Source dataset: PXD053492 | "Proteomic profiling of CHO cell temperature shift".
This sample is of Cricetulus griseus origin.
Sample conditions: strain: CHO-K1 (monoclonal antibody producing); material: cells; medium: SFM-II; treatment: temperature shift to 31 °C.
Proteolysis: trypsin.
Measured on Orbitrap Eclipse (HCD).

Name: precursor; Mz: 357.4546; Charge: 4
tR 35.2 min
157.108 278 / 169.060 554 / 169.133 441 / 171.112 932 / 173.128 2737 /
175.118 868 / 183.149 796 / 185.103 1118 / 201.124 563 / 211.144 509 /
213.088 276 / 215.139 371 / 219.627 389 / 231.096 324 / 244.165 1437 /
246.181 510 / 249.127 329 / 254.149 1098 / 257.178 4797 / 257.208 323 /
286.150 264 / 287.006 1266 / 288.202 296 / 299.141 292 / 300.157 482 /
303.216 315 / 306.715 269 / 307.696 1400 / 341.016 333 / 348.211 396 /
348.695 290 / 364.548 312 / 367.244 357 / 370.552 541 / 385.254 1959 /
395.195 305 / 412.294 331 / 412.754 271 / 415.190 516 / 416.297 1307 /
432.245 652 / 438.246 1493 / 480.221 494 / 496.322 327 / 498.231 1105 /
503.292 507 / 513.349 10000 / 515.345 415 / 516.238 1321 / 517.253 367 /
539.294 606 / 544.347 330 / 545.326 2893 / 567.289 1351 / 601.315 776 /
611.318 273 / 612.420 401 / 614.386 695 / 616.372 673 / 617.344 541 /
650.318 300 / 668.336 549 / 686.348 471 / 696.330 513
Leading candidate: EGIREETVPLRK
Confidence: 90%
Chemical formula: C61H107N19O20
Calculated mass: 1425.7940 Da
Explained intensity: 42%
Bond coverage: 5 of 11
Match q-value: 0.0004
Measured neutral mass: 1425.789 Da
Fragment assignments:
157.108 278 [?] / 169.060 554 [b2-H2O] / 169.133 441 [?] / 171.112 932 [?] / 173.128 2737 [?] /
175.118 868 [?] / 183.149 796 [?] / 185.103 1118 [?] / 201.124 563 [?] / 211.144 509 [?] /
213.088 276 [?] / 215.139 371 [?] / 219.627 389 [b4-H2O²⁺] / 231.096 324 [?] / 244.165 1437 [?] /
246.181 510 [?] / 249.127 329 [?] / 254.149 1098 [?] / 257.178 4797 [y4²⁺] / 257.208 323 [?] /
286.150 264 [?] / 287.006 1266 [?] / 288.202 296 [?] / 299.141 292 [?] / 300.157 482 [b3] /
303.216 315 [y2] / 306.715 269 [y5²⁺] / 307.696 1400 [?] / 341.016 333 [?] / 348.211 396 [?] /
348.695 290 [?] / 364.548 312 [?] / 367.244 357 [int. PLR] / 370.552 541 [?] / 385.254 1959 [?] /
395.195 305 [?] / 412.294 331 [?] / 412.754 271 [y7-H2O²⁺] / 415.190 516 [?] / 416.297 1307 [y3] /
432.245 652 [?] / 438.246 1493 [b4-H2O] / 480.221 494 [?] / 496.322 327 [y4-NH3] / 498.231 1105 [?] /
503.292 507 [?] / 513.349 10000 [y4] / 515.345 415 [?] / 516.238 1321 [int. REET] / 517.253 367 [?] /
539.294 606 [?] / 544.347 330 [?] / 545.326 2893 [?] / 567.289 1351 [b5-H2O] / 601.315 776 [?] /
611.318 273 [?] / 612.420 401 [y5] / 614.386 695 [?] / 616.372 673 [?] / 617.344 541 [?] /
650.318 300 [?] / 668.336 549 [?] / 686.348 471 [?] / 696.330 513 [b6-H2O]